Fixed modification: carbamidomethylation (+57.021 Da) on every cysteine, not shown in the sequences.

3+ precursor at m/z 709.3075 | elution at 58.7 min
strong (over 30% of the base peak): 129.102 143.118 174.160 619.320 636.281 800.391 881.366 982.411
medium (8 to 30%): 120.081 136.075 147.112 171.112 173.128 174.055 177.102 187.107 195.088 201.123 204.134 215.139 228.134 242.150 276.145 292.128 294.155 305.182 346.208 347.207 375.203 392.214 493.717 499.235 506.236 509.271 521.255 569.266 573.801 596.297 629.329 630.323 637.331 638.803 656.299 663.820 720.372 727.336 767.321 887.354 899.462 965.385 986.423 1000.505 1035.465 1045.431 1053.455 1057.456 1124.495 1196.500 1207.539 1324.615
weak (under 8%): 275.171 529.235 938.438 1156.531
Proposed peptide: GIGFSGTYM(ox)DVTNMDESTGK
Probability: 0.99
Mass error: +1.3 ppm
Intensity explained: 45%
Bonds covered: 14 of 19
Protein: Probable circularly permuted 1,3-beta-glucanase TOS1 (TOS1, A0A1D8PJA8)
Location: 42-61
Species: Candida albicans
Precursor neutral mass: 2124.901 Da
Residues the ladder does not order: G1-I2, S5-M9
What each peak is:
| m/z | ion |
|---|---|
| 147.112 | y1 |
| 204.134 | y2 |
| 305.182 | y3 |
| 392.214 | y4 |
| 521.255 | y5 |
| 636.281 | y6 |
| 767.321 | y7 |
| 881.366 | y8 |
| 982.411 | y9 |
| 1196.500 | y11 |
| 171.112 | b2 |
| 228.134 | b3 |
| 375.203 | b4 |
| 1045.431 | b10 |
| 129.102 | y1-H2O |
| 187.107 | y2-NH3 |
| 965.385 | y9-NH3 |
| 143.118 | a2 |
| 347.207 | a4 |
| 292.128 | internal GFS |
| 120.081 | imm(F) |
| 136.075 | imm(Y) |

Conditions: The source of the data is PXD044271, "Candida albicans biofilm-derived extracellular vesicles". Species of origin: Candida albicans. Recorded for this sample: strain: SC5314; material: biofilm-derived extracellular vesicles; medium: RPMI 1640 with HEPES; time: 48 h biofilm growth. Protease used: trypsin. Run on Q Exactive HF.